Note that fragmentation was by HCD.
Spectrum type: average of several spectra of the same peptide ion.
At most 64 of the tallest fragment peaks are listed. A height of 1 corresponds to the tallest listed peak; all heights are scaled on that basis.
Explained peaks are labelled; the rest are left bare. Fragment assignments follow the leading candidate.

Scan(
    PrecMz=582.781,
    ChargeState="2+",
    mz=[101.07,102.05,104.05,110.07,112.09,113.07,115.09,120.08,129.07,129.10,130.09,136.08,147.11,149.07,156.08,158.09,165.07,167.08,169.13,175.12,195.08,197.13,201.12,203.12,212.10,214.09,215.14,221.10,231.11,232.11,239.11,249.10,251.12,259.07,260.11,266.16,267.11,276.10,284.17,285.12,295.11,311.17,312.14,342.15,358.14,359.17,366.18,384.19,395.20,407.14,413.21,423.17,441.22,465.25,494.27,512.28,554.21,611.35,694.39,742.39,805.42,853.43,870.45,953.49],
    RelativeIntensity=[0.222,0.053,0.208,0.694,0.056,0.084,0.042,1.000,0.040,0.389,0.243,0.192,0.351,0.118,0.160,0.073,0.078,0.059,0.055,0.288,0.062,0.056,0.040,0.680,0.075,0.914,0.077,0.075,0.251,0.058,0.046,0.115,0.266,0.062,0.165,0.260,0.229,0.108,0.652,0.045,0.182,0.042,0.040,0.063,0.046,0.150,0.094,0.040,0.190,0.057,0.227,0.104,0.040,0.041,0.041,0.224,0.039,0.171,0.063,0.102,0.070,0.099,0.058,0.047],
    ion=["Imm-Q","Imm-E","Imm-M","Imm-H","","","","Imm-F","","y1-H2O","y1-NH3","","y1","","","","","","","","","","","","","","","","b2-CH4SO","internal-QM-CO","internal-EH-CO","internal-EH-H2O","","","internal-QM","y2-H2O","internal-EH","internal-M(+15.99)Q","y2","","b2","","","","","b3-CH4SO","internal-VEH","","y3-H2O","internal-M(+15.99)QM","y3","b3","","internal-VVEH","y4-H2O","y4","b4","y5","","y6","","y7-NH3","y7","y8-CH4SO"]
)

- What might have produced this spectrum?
  FM(+15.99)QMVVEHK
Confidence: near certain, 99%
Also possible: -

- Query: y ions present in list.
  y1, y2, y3, y4, y5, y6 and y7.

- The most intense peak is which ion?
  That's Imm-F at m/z 120.08, in other words the immonium ion of phenylalanine.

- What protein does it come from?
  Xylose isomerase (xylA, P00944), residues 212 to 220.